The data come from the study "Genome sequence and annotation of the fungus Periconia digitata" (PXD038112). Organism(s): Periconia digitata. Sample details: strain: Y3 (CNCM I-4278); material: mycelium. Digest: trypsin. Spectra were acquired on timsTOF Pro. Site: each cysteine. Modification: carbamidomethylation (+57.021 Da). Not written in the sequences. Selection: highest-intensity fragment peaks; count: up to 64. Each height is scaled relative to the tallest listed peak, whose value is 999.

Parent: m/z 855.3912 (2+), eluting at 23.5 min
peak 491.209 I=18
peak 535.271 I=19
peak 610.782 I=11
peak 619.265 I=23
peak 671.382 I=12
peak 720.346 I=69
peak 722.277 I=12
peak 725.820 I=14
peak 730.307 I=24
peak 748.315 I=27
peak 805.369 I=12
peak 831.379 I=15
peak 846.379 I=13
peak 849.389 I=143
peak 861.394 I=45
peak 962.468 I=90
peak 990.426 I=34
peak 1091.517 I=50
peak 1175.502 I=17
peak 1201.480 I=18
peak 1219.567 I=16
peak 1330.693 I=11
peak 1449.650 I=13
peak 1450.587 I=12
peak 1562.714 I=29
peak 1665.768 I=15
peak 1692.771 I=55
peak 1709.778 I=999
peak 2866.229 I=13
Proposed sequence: FLDDQEIEGQEATSK (prob. 99%)
Precursor mass error: -6.6 ppm
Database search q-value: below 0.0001
Protein match: GYF domain-containing protein (PDIGIT_LOCUS6418, A0A9W4XLY1)
Observed mass: 1708.768 Da
Order not shown by the fragments: G9-Q10, E11-K15
Fragment ions:
491.209,b4
535.271,y5
619.265,b5
720.346,y7
730.307,b6-H2O
748.315,b6
831.379,y8-H2O
846.379,parent-H2O++
849.389,y8
861.394,b7
962.468,y9
990.426,b8
1091.517,y10
1175.502,b10
1219.567,y11
1449.650,y13
1562.714,y14
1709.778,parent